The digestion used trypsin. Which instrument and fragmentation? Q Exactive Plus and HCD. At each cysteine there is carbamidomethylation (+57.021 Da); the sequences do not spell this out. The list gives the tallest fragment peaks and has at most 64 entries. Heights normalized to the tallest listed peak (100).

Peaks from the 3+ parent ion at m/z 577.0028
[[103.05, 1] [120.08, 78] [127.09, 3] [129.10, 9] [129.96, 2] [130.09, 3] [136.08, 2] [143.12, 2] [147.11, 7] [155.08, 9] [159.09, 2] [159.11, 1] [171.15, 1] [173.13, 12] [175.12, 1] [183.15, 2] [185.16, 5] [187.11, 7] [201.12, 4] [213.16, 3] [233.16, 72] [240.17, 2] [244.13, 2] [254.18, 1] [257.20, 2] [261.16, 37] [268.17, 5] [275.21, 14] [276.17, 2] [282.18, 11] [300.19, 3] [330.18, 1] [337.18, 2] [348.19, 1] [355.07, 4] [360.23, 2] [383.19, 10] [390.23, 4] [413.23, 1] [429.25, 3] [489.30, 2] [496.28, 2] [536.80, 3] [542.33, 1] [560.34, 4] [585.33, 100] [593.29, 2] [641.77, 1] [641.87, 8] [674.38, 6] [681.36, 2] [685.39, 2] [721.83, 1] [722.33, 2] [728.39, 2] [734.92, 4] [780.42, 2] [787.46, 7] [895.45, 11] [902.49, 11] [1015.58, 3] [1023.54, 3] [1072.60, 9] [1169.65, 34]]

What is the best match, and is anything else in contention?
1. FLVSIPGIDLNAVDKK, probability 99%

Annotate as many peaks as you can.
585.33 -> y11 2+, 120.08 -> immonium F, 233.16 -> a2, 261.16 -> b2, 1169.65 -> b11, 275.21 -> y2, 173.13 -> internal-SI-CO, 282.18 -> internal-LVS-H2O, 902.49 -> y8, 383.19 -> internal-PGID, 155.08 -> internal-PG, 129.10 -> y1-H2O, 1072.60 -> y10, 641.87 -> y12 2+, 787.46 -> y7, 187.11 -> y3-NH3 2+, 147.11 -> y1, 674.38 -> y6, 268.17 -> internal-IPG, 185.16 -> internal-LV-CO, 390.23 -> y3, 201.12 -> internal-SI, 560.34 -> b5, 734.92 -> y14 2+, 536.80 -> y10 2+, 213.16 -> internal-LV, 127.09 -> internal-PG-CO, 1015.58 -> y9, 429.25 -> b4-H2O, 130.09 -> y1-NH3, 300.19 -> internal-LVS, 685.39 -> y13 2+, 244.13 -> internal-DK, 489.30 -> y4, 360.23 -> b3, 257.20 -> y2-H2O, 496.28 -> internal-PGIDL, 542.33 -> b5-H2O

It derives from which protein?
Uncharacterized protein (Mp_3g06930, A0AAF6AY61), residues 192 to 207.

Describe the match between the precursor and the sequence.
The calculated value is m/z 577.0013, and the resulting error is +2.5 ppm.